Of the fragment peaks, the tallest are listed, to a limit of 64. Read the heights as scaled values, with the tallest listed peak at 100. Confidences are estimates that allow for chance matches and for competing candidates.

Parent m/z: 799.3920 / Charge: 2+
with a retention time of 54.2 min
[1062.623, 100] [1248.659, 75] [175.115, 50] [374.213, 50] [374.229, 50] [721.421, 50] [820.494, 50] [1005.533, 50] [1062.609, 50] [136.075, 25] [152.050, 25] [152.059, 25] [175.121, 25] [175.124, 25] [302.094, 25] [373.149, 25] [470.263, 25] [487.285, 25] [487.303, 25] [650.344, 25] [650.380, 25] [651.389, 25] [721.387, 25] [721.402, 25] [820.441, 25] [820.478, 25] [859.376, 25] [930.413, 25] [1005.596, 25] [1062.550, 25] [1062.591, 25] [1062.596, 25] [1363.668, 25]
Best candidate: YADGEGGQVAYIAQR [99%]
Modified residues: none; Calculated monoisotopic mass: 1596.7532 Da; Mass error: +10.1 ppm; Share of listed intensity explained: 36%; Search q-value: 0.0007; Protein's organism: Chlamydomonas reinhardtii; Residues whose order the peaks leave open: Y1-A2, G4-E5, G7-Q8, A10-Y11, A13-Q14
Explained peaks:
| m/z | ion |
|---|---|
| 136.075 | imm Y |
| 175.121 | y1 |
| 374.213 | y3 |
| 487.303 | y4 |
| 721.402 | y6 |
| 820.478 | y7 |
| 859.376 | b9-H2O |
| 930.413 | b10-H2O |
| 1005.533 | y9 |
| 1062.550 | y10 |
| 1248.659 | y12 |
| 1363.668 | y13 |

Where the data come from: Biological source: Chlamydomonas reinhardtii. Protease: trypsin. Recorded on TripleTOF 5600.